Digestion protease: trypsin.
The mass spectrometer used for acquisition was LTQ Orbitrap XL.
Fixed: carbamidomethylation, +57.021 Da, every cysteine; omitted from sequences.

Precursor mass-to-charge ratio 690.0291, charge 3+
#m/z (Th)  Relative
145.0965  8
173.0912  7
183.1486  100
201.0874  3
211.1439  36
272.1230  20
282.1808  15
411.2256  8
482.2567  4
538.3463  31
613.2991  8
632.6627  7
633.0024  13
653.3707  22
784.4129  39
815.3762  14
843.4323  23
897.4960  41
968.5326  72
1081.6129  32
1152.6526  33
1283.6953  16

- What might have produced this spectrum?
  1. ATPIAEAMMAIALMDHLLR (prob. 0.99)

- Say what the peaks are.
  538.3463 (y4) | 653.3707 (y5) | 784.4129 (y6) | 897.4960 (y7) | 968.5326 (y8) | 1081.6129 (y9) | 1152.6526 (y10) | 1283.6953 (y11) | 843.4323 (y15 2+) | 632.6627 (y17 3+) | 173.0912 (b2) | 145.0965 (a2) | 183.1486 (int PI-CO) | 201.0874 (int AE) | 211.1439 (int PI) | 272.1230 (int AEA) | 282.1808 (int PIA) | 411.2256 (int PIAE) | 482.2567 (int PIAEA) | 613.2991 (int PIAEAM) | 633.0024 (y17 3+ 13C)